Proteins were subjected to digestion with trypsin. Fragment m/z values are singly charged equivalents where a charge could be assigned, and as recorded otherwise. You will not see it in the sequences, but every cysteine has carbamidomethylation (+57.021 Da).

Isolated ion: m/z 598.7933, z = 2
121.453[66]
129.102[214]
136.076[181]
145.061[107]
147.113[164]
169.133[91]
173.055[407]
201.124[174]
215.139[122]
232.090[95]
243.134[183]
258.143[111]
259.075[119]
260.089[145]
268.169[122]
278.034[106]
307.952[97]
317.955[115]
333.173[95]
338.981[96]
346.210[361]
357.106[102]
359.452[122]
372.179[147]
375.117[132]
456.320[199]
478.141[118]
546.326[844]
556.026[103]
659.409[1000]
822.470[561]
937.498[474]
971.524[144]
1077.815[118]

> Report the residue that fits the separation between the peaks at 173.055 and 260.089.
The gap equals 87.034 and corresponds to serine (S), which has a residue mass of 87.032.

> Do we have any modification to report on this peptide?
No modification to report.

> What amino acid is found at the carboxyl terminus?
Lysine, written K.

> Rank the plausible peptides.
1) DGSDYLSLAQK | almost certain

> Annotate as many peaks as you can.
{"129.102": "y1-H2O", "136.076": "immonium Y", "145.061": "a2", "147.113": "y1", "173.055": "b2", "201.124": "internal-LS", "232.090": "a3", "258.143": "y2-NH3", "260.089": "b3", "346.210": "y3", "357.106": "b4-H2O", "375.117": "b4", "546.326": "y5", "659.409": "y6", "822.470": "y7", "937.498": "y8"}

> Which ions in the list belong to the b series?
b2, b3 and b4.